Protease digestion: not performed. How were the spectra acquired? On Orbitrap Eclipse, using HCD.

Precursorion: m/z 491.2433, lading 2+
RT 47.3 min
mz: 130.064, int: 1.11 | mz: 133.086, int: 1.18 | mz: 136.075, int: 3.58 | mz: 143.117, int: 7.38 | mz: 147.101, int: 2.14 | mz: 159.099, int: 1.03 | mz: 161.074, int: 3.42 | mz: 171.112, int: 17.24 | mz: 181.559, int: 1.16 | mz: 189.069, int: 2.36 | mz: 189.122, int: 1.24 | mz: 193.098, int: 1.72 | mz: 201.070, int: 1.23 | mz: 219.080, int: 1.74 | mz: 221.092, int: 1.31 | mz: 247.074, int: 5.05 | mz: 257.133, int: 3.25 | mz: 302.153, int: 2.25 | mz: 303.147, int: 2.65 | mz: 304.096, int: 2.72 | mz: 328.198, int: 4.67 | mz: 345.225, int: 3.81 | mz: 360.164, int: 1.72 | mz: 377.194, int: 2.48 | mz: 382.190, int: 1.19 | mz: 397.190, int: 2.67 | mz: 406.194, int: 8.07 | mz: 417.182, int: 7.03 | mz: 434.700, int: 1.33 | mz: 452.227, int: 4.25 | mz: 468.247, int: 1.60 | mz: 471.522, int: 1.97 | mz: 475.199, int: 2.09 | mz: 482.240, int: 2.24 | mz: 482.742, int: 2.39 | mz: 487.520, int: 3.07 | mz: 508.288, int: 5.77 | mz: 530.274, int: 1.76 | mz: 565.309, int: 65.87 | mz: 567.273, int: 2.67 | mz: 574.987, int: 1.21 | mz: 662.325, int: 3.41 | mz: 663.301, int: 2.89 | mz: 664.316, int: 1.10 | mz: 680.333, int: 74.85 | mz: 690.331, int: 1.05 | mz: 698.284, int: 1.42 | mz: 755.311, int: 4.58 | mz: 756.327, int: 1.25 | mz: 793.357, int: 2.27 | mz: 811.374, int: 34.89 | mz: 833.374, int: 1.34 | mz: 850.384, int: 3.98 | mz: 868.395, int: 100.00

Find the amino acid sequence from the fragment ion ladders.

The 2+ precursor ion, m/z 491.2433, has neutral mass 980.472 Da.

With water plus a proton (19.018) as the starting point, the y ladder from the C-terminus reads:
y2 189.122: +170.104 = a gap that may be A + V, or G + L/I (this step gives no order)
y3 345.225: +156.103 = R
y4 508.288: +163.063 = Y
y5 565.309: +57.021 = G
y6 680.333: +115.024 = D
y7 811.374: +131.041 = M
y8 868.395: +57.021 = G
How far from the last y ion to MH+? 113.08 = L/I

b series, read from the N-terminus, starting from a proton (1.007):
b2 171.112: +170.105 = a gap that may be A + V, or G + L/I (this step gives no order)
b3 302.153: +131.041 = M
b4 417.182: +115.029 = D
b(n) 793.357: +376.175 = residues not identified by this step
b(n) 850.384: +57.027 = G
From the last b ion to the whole peptide (MH+, less water): 113.08 = L/I

Result: LGMDGYRGI, 980.475 Da (calculated). The ladders do not distinguish L from I.

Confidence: 0.99
Assigned peaks: y8 868.395 | y6 680.333 | y5 565.309 | y7 811.374 | b2 171.112 | y7++ 406.194 | a2 143.117 | b4 417.182 | y4 508.288 | internal-MD 247.074 | y3-NH3 328.198 | b8 850.384 | y3 345.225 | Imm-Y 136.075 | internal-GM-CO 161.074 | y6-H2O 662.325 | y6-NH3 663.301 | internal-GMD 304.096 | b7++ 397.190 | internal-GYR 377.194 | p-H2O++ isotope 482.742 | internal-GM 189.069 | b7 793.357 | b3 302.153 | p-H2O++ 482.240 | internal-MD-CO 219.080 | internal-GY-CO 193.098 | y8++ 434.700 | internal-GY 221.092 | y2 189.122